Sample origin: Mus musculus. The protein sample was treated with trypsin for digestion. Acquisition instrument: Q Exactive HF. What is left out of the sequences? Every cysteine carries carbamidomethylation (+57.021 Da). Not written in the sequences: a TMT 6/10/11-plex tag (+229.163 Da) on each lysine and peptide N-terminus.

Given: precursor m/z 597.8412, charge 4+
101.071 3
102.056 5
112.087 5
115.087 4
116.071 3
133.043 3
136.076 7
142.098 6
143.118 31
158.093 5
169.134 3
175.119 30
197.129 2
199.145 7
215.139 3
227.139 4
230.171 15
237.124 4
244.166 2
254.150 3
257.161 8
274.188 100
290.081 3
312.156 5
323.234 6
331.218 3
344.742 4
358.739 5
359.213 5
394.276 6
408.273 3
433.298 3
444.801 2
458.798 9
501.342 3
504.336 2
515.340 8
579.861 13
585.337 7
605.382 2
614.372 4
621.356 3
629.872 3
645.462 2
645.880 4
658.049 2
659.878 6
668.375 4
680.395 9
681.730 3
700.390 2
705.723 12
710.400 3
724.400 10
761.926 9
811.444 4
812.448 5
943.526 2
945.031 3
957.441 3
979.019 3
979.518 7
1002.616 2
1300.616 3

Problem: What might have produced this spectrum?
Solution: EKVTLECELSRPVDVR (99%)

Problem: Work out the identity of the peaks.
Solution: 102.056 [immonium E], 112.087 [immonium R-NH3], 133.043 [immonium C(cam)], 158.093 [y1-NH3], 169.134 [int. PV-CO], 175.119 [y1], 197.129 [int. PV], 215.139 [int. TL], 230.171 [cleaved tag], 257.161 [y2-NH3], 274.188 [y2], 290.081 [int. EC], 312.156 [int. PVD], 331.218 [a1], 358.739 [b2^2], 359.213 [b1], 408.273 [b3^2], 458.798 [b4^2], 515.340 [b5^2], 579.861 [b6^2], 585.337 [y5], 659.878 [b7^2], 705.723 [b14^3], 724.400 [b8^2], 811.444 [y7-NH3]

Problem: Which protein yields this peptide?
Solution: Obscurin (Obscn, A2AAJ9), residues 2614 to 2629.

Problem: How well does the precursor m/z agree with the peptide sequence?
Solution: The calculated value is m/z 597.8385, and the resulting error is +4.5 ppm.